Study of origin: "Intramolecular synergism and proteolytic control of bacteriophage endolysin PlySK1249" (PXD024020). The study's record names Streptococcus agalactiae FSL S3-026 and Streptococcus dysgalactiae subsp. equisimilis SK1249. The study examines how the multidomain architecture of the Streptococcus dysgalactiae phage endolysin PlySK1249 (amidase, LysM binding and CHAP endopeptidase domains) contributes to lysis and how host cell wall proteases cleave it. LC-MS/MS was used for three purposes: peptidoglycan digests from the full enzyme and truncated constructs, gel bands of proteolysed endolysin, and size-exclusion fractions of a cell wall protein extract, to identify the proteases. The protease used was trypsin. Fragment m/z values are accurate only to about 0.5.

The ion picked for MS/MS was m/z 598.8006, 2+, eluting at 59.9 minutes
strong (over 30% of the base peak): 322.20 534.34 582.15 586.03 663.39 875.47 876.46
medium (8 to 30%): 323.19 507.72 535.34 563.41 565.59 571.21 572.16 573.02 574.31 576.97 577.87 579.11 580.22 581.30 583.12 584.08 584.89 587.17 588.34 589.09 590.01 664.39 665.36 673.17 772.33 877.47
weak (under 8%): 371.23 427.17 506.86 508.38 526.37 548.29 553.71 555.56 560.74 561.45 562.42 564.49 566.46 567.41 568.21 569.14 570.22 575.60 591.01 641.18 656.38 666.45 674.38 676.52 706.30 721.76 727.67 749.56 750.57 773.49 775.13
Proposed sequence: HEGYQFIFR (low, 55%)
Explained peaks:
- 322.20: y2
- 582.15: y4
- 875.47: b7
- 876.46: b7 M+1